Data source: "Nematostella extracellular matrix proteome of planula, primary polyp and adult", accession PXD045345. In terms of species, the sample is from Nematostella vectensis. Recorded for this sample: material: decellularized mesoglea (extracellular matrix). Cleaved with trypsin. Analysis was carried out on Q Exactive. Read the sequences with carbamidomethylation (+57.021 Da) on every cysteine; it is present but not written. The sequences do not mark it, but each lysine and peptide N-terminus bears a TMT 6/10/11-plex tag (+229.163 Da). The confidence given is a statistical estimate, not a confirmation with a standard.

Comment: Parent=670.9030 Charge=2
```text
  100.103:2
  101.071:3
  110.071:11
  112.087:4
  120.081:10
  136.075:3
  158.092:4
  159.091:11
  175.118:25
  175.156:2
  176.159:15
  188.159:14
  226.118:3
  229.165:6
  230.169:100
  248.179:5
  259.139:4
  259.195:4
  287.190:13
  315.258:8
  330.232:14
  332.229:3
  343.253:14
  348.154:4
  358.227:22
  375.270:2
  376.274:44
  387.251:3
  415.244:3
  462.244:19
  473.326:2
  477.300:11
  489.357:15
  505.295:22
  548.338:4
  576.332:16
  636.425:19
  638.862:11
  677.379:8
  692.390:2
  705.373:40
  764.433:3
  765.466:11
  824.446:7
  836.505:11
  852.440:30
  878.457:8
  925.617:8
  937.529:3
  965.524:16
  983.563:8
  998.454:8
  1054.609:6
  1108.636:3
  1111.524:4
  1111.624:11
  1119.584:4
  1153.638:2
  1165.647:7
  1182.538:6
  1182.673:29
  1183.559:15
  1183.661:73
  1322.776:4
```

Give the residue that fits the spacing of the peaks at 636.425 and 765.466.
The residue mass of glutamate (E) is 129.043, which matches the gap of 129.041.

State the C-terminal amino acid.
K, that is, lysine.

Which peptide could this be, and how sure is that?
GAFAEFLK (prob. 99%)

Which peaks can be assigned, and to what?
  376.274 y1
  489.357 y2
  636.425 y3
  765.466 y4
  836.505 y5
  983.563 y6
  1054.609 y7
  287.190 b1
  358.227 b2
  505.295 b3
  576.332 b4
  705.373 b5
  852.440 b6
  965.524 b7
  259.195 a1
  330.232 a2
  477.300 a3
  548.338 a4
  677.379 a5
  824.446 a6
  937.529 a7
  348.154 internal FAE
  120.081 immonium F
  230.169 tag ion

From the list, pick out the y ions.
y1, y2, y3, y4, y5, y6 and y7.

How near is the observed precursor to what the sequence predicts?
From the calculated m/z, 670.9026, an error of +0.7 ppm follows.